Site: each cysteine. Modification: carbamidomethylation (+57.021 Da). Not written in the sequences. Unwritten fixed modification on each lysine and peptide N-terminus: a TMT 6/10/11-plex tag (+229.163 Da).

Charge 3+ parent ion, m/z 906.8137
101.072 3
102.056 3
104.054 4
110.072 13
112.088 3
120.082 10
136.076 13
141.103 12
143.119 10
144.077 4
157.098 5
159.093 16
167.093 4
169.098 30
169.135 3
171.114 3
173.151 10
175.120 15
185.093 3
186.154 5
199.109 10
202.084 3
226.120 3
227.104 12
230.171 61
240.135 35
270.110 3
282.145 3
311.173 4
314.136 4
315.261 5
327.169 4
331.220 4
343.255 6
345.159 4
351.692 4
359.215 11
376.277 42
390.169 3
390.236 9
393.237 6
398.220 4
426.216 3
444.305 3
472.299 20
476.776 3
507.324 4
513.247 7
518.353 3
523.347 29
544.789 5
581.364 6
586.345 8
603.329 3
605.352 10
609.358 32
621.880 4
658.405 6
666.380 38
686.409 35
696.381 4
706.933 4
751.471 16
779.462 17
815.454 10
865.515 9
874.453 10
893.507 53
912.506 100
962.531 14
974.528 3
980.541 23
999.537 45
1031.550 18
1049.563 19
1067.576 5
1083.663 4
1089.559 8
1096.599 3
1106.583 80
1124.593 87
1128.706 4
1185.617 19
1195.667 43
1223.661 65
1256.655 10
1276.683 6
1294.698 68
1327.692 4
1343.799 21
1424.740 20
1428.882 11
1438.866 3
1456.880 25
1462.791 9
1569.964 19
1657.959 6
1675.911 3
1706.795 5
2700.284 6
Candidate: ELHGLNSSGVAPAAWSPEYFK
Est. probability: 99%
Modified residues: only the fixed ones
Calculated monoisotopic mass: 2717.4219 Da
Explained intensity: 81%
Cleavages seen: 20 of 20
Protein match: Glutathione hydrolase proenzyme (ggt2b, Q0K812)
Protein positions: 78-98
Taxon: Cupriavidus necator
Stretches of unproven order: none
Fragment assignments:
102.056 → imm. E
110.072 → imm. H
120.082 → imm. F
136.076 → imm. Y
141.103 → internal-AP-CO
143.119 → internal-GL-CO
157.098 → internal-GV
159.093 → imm. W
169.098 → internal-AP
171.114 → internal-GL
185.093 → internal-SP
199.109 → internal-PE-CO
202.084 → internal-NS
227.104 → internal-PE
230.171 → intact tag
240.135 → internal-APA
311.173 → internal-APAA
314.136 → internal-SPE
331.220 → a1
345.159 → internal-AWS
359.215 → b1
376.277 → y1
390.169 → internal-PEY
390.236 → b5^2+
426.216 → internal-PAAW
444.305 → a2
472.299 → b2
513.247 → internal-PAAWS
523.347 → y2
581.364 → a3
603.329 → b10-H2O^2+
609.358 → b3
666.380 → b4
686.409 → y3
696.381 → b12^2+
751.471 → a5
779.462 → b5
815.454 → y4
865.515 → a6
893.507 → b6
912.506 → y5
962.531 → b7-H2O
980.541 → b7
999.537 → y6
1049.563 → b8-H2O
1067.576 → b8
1096.599 → a9
1106.583 → b9-H2O
1124.593 → b9
1185.617 → y7
1195.667 → a10
1223.661 → b10
1256.655 → y8
1276.683 → b11-H2O
1294.698 → b11
1327.692 → y9
1424.740 → y10
1462.791 → b13

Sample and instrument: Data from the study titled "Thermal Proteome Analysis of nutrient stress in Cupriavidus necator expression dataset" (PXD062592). The sample comes from Cupriavidus necator H16. Experimental condition: strain: H16; material: cells. Proteolysis: trypsin. Source instrument: Q Exactive. These are deconvoluted peaks, so an ion of higher charge, the precursor included, can appear at its 1+ m/z.